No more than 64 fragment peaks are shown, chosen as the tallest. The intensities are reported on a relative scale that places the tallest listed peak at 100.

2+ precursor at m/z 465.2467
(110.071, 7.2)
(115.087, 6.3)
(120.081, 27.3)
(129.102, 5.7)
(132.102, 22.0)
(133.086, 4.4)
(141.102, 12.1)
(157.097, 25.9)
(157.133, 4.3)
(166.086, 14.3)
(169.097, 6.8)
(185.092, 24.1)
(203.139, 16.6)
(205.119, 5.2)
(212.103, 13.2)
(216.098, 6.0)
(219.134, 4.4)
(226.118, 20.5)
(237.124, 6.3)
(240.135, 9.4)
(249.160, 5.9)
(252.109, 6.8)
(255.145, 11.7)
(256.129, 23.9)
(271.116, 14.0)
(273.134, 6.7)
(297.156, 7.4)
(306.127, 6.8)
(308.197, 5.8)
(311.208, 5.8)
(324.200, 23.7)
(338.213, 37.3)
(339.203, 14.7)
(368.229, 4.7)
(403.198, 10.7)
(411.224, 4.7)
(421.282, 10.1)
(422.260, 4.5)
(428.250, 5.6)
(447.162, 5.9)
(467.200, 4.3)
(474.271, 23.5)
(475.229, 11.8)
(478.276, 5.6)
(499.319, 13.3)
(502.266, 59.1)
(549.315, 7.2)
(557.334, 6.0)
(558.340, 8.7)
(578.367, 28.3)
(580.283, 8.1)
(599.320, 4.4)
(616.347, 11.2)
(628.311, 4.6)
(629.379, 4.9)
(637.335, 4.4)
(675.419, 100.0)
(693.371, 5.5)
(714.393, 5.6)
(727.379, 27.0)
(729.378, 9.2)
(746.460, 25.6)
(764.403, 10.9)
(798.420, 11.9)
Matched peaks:
y1	166.086
y2	237.124
y7	714.393
b2	216.098
b5	467.200
b6	580.283
b7	693.371
b8	764.403
H immonium	110.071
F immonium	120.081
Peptide call: SQGGHILAF
Probability: 90%
Lower-ranked matches: none in contention
Mods: none
Chemical formula: C42H64N12O12
Monoisotopic mass: 928.4767 Da
Error: +2.3 ppm
Backbone bonds with an ion: 5 of 8
Protein match: Protein sel-1 homolog 1 (SEL1L, Q9UBV2)
Species: Homo sapiens
Residues whose order the peaks leave open: S1-Q2, G3-H5

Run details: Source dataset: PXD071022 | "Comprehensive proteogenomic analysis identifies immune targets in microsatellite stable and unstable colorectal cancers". Sample origin: Homo sapiens. Recorded for this sample: material: primary tumor tissue (colon); clinical group: gastrointestinal stromal tumor; extract: HLA class I peptides (W6/32 immunoprecipitation). Keep in mind that nobody digested this sample with a protease before measuring it. MS used: Orbitrap Ascend.